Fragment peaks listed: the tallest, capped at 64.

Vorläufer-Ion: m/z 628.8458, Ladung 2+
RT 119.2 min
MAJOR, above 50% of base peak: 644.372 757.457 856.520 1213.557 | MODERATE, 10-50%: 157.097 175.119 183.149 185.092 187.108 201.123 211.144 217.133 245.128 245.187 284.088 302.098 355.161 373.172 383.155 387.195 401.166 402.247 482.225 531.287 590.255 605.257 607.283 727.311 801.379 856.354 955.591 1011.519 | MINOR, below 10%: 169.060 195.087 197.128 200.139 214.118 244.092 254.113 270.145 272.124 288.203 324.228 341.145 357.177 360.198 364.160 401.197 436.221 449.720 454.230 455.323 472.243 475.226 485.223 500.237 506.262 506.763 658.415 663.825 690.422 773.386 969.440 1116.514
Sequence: EGDVVLLENLR [99%]
Mods: none
Formula: C54H93N15O19
Monoisotopic mass: 1255.6772 Da
Error: -0.1 ppm
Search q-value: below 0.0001
Protein match: Phosphoglycerate kinase (pgk, O66519)
Protein positions: 109-119
Species: Aquifex aeolicus
Precursor neutral mass: 1255.677 Da
Stretches of unproven order: E1-D3
Peak annotations: 175.119 = y1 | 288.203 = y2 | 402.247 = y3 | 531.287 = y4 | 644.372 = y5 | 757.457 = y6 | 856.520 = y7 | 955.591 = y8 | 302.098 = b3 | 401.166 = b4 | 500.237 = b5 | 169.060 = b2-18 | 284.088 = b3-18 | 383.155 = b4-18 | 482.225 = b5-18 | 373.172 = a4 | 472.243 = a5 | 244.092 = int(EN) | 272.124 = int(GDV) | 357.177 = int(LEN)

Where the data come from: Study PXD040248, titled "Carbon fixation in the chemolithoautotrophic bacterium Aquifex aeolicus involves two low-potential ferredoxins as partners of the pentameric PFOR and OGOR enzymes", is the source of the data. The origin of the sample is Aquifex aeolicus. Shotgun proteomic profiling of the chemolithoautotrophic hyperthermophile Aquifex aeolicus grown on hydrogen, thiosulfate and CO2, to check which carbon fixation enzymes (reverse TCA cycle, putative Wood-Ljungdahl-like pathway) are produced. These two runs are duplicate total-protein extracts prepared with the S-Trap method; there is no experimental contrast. Sample details: strain: VF5; material: cells; medium: SME mineral medium with thiosulfate under H2/CO2; time: late exponential phase; extract: total protein extract (5% SDS), S-Trap digestion. Digestion was done with trypsin. Mass spectrometer: Q Exactive. Fragmentation method: HCD.